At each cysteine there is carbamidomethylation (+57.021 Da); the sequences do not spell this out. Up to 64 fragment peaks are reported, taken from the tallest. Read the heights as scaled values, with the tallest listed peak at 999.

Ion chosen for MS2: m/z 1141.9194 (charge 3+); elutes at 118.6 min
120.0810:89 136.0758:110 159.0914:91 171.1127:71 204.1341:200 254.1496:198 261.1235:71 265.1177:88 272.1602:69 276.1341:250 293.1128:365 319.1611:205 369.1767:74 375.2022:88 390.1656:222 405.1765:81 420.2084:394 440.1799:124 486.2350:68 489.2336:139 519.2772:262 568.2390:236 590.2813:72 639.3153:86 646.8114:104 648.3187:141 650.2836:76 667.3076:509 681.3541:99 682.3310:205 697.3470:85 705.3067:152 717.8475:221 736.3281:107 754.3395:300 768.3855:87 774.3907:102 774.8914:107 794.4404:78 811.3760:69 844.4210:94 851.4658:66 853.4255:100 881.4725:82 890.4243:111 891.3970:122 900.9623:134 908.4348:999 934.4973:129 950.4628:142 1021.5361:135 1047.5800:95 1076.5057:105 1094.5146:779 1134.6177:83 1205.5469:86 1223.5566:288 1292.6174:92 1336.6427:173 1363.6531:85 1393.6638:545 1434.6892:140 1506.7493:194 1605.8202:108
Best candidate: YEFQVSPVGDGLAALGTLVLGLEWPYEVTN[+0.9840]GK 99%
Mods: deamidation on N30; Molecular formula: C159H239N35O49; Calculated mass: 3422.7286 Da; Mass error: +2.3 ppm; Backbone bonds with an ion: 22 of 31; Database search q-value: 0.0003; Neutral mass: 3422.736 Da
Ions assigned: {"204.1341": "y_2 +GK", "319.1611": "y_3 +N[+0.9840]", "420.2084": "y_4 +T", "519.2772": "y_5 +V", "648.3187": "y_6 +E", "811.3760": "y_7 +Y", "908.4348": "y_8 +P", "1094.5146": "y_9 +W", "1223.5566": "y_10 +E", "1336.6427": "y_11 +L", "1393.6638": "y_12 +G", "1506.7493": "y_13 +L", "1605.8202": "y_14 +V", "293.1128": "b_2 +YE", "440.1799": "b_3 +F", "568.2390": "b_4 +Q", "667.3076": "b_5 +V", "754.3395": "b_6 +S", "950.4628": "b_8 +PV", "1292.6174": "b_12", "1363.6531": "b_13 +A", "1434.6892": "b_14 +A", "890.4243": "y_8-H2O", "1076.5057": "y_9-H2O", "1205.5469": "y_10-H2O", "650.2836": "b_5-NH3", "736.3281": "b_6-H2O", "265.1177": "a_2", "639.3153": "a_5", "171.1127": "internal-GL", "254.1496": "internal-PVG", "261.1235": "internal-PY", "272.1602": "internal-LGT", "276.1341": "internal-FQ", "369.1767": "internal-PVGD", "375.2022": "internal-FQV", "390.1656": "internal-PYE", "405.1765": "internal-EFQ", "486.2350": "internal-GLEW", "489.2336": "internal-PYEV", "590.2813": "internal-PYEVT", "705.3067": "internal-PYEVTN[+0.9840]", "120.0810": "imm. F", "136.0758": "imm. Y", "159.0914": "imm. W"}

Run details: The study's record names Homo sapiens and Mus musculus. Conditions of this sample: strain: 4T1 (breast cancer cell line); material: exosomes from cell culture supernatant; extract: sequential ultracentrifugation, tryptic digest. Proteins were digested with trypsin. Fragmentation mode: HCD.